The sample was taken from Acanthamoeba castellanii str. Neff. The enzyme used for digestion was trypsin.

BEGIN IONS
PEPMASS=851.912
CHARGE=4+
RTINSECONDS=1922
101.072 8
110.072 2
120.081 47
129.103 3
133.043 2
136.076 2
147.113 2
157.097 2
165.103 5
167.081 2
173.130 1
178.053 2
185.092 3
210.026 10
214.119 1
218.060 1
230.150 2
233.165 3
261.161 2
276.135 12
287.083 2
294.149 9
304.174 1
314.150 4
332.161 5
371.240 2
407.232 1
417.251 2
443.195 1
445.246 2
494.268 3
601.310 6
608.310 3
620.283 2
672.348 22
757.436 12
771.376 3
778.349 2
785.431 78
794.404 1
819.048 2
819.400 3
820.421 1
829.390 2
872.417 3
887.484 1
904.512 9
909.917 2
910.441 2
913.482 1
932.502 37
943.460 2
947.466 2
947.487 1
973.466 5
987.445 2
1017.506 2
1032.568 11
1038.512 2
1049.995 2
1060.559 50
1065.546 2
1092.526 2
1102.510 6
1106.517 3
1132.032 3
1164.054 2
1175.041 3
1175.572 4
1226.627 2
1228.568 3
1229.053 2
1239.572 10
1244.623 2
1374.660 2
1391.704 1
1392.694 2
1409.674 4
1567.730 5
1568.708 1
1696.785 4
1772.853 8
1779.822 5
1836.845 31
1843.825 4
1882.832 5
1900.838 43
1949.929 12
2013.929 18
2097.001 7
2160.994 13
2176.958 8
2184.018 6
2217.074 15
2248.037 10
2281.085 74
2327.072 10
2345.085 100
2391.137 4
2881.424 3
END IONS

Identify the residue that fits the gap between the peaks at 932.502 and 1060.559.
Here the gap is 128.057, a match for glutamine (Q) with its residue mass of 128.059.

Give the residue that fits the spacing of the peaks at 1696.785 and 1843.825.
Between the peaks lies a gap of 147.040, matching methionine (M) with oxidation, for which the residue mass is 147.035.

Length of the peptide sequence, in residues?
Residues: 30.

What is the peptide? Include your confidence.
FRAPEALFQPSFLGM[+15.9949]ESAGIHETTYNSIM[+15.9949]K
Confidence in the match: 0.99

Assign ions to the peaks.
[(147.113, "y1 +K"), (294.149, "y2 +M[+15.9949]"), (407.232, "y3 +I"), (494.268, "y4 +S"), (608.310, "y5 +N"), (771.376, "y6 +Y"), (872.417, "y7 +T"), (973.466, "y8 +T"), (1102.510, "y9 +E"), (1239.572, "y10 +H"), (620.283, "y10++"), (1409.674, "y12 +GI"), (1567.730, "y14 +SA"), (1696.785, "y15 +E"), (1843.825, "y16 +M[+15.9949]"), (1900.838, "y17 +G"), (2013.929, "y18 +L"), (2160.994, "y19 +F"), (2248.037, "y20 +S"), (2345.085, "y21 +P"), (304.174, "b2 +FR"), (601.310, "b5 +APE"), (672.348, "b6 +A"), (785.431, "b7 +L"), (932.502, "b8 +F"), (1060.559, "b9 +Q"), (1391.704, "b12 +PSF"), (129.103, "y1-H2O"), (230.150, "y2-CH4SO"), (1038.512, "y9-CH4SO"), (1175.572, "y10-CH4SO"), (1779.822, "y16-CH4SO"), (1836.845, "y17-CH4SO"), (1882.832, "y17-H2O"), (1949.929, "y18-CH4SO"), (2097.001, "y19-CH4SO"), (2184.018, "y20-CH4SO"), (2281.085, "y21-CH4SO"), (2327.072, "y21-H2O"), (1228.568, "y22-NH3++"), (1226.627, "b11-H2O"), (910.441, "b16-H2O++"), (757.436, "a7"), (1032.568, "a9"), (157.097, "internal PS-CO"), (167.081, "internal PS-H2O"), (185.092, "internal PS"), (233.165, "internal LF-CO"), (261.161, "internal LF"), (276.135, "internal FQ"), (314.150, "internal PSF-H2O"), (332.161, "internal PSF"), (445.246, "internal PSFL"), (101.072, "immonium Q"), (110.072, "immonium H"), (120.081, "immonium F"), (136.076, "immonium Y")]

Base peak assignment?
At m/z 2345.085: y21, corresponding to the last 21 residues (PSFLGMESAGIHETTYNSIMK), charge 1+.